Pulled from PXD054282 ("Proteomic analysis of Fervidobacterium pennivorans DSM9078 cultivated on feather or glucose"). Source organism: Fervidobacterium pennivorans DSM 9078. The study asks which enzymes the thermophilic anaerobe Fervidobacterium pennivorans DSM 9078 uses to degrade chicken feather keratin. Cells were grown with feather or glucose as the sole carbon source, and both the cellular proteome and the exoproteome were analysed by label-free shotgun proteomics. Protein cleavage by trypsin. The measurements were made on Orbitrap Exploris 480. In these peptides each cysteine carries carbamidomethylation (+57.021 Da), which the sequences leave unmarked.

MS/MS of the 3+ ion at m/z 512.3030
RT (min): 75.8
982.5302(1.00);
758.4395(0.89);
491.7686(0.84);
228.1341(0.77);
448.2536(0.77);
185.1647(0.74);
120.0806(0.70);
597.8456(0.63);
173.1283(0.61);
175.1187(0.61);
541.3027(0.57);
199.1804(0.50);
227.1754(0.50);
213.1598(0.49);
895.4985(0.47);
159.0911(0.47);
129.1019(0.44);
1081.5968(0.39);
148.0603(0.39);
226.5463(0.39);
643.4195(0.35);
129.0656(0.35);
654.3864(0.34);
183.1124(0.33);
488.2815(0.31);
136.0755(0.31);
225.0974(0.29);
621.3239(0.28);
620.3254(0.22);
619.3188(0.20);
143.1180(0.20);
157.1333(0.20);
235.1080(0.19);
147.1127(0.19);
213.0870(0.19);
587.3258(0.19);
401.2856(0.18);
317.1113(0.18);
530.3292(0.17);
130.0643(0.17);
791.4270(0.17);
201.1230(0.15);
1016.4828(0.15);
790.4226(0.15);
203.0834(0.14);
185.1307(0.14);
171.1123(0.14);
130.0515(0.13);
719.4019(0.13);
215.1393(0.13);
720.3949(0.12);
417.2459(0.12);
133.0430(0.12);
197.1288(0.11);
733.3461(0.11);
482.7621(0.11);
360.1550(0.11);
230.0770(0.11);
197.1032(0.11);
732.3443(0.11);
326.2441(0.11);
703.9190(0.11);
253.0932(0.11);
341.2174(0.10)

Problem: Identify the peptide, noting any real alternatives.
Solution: GAVLLVSHDLELIR [almost certain]

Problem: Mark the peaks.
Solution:
- 129.0656: b2
- 143.1180: internal AV-CO
- 171.1123: internal AV
- 175.1187: y1
- 185.1647: internal VL-CO
- 197.1032: internal SH-CO
- 199.1804: internal LL-CO
- 213.1598: internal VL
- 225.0974: internal SH
- 227.1754: internal LL
- 228.1341: b3
- 253.0932: internal HD
- 326.2441: internal VLL
- 341.2174: b4
- 401.2856: y3
- 448.2536: y7++
- 482.7621: y8-H2O++
- 491.7686: y8++
- 530.3292: y4
- 541.3027: y9++
- 597.8456: y10++
- 654.3864: y11++
- 703.9190: y12++
- 758.4395: y6
- 895.4985: y7
- 982.5302: y8
- 1081.5968: y9